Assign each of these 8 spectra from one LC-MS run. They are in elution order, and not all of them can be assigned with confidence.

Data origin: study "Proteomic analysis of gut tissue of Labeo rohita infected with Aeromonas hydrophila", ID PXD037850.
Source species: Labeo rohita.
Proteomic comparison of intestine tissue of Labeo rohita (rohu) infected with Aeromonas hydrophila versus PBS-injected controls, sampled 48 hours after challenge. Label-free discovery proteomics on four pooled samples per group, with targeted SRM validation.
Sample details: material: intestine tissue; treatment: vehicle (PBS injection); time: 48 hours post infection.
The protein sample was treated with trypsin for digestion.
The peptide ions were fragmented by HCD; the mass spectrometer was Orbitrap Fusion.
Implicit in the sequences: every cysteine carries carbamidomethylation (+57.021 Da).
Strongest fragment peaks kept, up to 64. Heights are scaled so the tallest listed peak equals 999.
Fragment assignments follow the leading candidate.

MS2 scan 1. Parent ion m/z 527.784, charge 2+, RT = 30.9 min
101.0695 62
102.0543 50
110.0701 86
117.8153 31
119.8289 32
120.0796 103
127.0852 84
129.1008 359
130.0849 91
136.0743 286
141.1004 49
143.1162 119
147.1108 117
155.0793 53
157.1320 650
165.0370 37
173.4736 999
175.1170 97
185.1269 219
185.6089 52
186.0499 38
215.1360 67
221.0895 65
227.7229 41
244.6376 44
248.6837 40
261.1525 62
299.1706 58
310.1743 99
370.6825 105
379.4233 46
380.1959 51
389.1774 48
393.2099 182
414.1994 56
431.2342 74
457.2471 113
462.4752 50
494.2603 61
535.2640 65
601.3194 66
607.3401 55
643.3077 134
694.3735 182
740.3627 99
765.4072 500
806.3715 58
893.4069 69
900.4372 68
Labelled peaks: no ion series assigned
Proposed peptide: no confident match

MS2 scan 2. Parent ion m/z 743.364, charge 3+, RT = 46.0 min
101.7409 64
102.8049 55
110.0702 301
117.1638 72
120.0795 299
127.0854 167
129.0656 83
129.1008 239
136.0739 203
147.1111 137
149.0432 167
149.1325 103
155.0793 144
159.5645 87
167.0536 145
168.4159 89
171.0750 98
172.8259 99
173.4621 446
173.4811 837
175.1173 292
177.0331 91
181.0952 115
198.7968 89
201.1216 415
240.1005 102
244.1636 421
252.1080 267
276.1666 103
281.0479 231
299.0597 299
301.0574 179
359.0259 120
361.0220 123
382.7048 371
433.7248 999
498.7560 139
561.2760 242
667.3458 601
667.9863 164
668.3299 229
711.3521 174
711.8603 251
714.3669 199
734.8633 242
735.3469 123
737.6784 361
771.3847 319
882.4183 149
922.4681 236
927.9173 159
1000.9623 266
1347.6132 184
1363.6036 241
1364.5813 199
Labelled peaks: no ion series assigned
Proposed peptide: none found

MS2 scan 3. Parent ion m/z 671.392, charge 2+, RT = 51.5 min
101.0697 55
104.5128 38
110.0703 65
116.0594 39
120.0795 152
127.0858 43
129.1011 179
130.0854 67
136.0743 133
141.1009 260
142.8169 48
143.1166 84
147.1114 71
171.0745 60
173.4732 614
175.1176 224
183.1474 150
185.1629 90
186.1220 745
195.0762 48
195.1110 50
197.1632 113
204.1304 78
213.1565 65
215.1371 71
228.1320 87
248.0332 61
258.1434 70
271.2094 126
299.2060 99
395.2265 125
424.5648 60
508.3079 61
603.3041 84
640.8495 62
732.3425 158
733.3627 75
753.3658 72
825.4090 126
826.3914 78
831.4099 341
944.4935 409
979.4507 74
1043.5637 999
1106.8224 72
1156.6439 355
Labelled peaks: no ion series assigned
Proposed peptide: unidentified

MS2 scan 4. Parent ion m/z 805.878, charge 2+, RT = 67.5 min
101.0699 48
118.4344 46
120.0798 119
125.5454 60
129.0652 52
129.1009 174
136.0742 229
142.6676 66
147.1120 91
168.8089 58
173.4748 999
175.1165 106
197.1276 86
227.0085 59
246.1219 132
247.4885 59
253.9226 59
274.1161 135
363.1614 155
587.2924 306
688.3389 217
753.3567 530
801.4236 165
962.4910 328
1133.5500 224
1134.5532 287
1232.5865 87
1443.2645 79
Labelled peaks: no ion series assigned
Proposed peptide: unidentified

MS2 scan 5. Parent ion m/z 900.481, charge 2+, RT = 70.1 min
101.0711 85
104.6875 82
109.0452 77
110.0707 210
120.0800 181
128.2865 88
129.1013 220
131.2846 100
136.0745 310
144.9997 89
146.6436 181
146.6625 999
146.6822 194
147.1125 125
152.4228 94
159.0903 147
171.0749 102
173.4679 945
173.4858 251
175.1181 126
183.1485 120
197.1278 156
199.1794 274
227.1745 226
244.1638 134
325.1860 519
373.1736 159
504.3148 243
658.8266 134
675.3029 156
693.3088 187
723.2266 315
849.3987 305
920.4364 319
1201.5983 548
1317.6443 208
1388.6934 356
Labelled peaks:
  175.1181 y1 +R
  693.3088 y7
  849.3987 y9 +GV
  920.4364 y10 +A
  1201.5983 y13 +PAI
  658.8266 y14++ +D
  227.1745 b2 +LI
  675.3029 y7-H2O
  199.1794 a2
Proposed peptide: LILGSDPAIAGVGTASSDR
Chance of being right: 90%
Modifications: none; Bond coverage: 7 of 18

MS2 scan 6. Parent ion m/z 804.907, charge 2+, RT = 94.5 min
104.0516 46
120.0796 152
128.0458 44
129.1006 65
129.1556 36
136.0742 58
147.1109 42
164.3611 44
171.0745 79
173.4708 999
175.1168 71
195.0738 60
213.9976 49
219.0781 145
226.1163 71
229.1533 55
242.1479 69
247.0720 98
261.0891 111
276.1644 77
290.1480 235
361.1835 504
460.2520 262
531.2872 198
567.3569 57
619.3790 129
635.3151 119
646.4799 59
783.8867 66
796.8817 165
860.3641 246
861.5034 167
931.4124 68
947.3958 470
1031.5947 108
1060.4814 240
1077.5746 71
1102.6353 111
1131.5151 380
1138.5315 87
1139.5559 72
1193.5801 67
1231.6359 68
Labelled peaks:
  147.1109 y1 +K
  619.3790 y5
  861.5034 y7 +LE
  1031.5947 y9 +GI
  1102.6353 y10 +A
  247.0720 b2 +DM
  129.1006 y1-H2O
  229.1533 y2-NH3
  219.0781 a2
  104.0516 immonium M
  136.0742 immonium Y
Proposed peptide: DMMEAGILEPYLVK
Chance of being right: 85%
Modifications: none; Bond coverage: 6 of 13

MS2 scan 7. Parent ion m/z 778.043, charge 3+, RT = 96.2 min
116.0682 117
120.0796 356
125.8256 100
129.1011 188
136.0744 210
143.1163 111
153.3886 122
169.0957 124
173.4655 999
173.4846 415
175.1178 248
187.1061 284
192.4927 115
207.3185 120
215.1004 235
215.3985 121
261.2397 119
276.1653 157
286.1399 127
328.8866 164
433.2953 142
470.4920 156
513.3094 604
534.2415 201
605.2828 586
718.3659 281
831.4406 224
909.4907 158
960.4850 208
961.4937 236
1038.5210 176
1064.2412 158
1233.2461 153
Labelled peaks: no ion series assigned
Proposed peptide: unknown

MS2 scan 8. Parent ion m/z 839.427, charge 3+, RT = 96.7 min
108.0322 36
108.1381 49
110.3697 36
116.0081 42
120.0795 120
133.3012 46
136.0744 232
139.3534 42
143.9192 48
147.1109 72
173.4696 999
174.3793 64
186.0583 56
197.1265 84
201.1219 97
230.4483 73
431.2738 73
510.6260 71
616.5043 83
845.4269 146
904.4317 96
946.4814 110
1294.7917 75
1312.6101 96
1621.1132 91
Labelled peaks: no ion series assigned
Proposed peptide: none found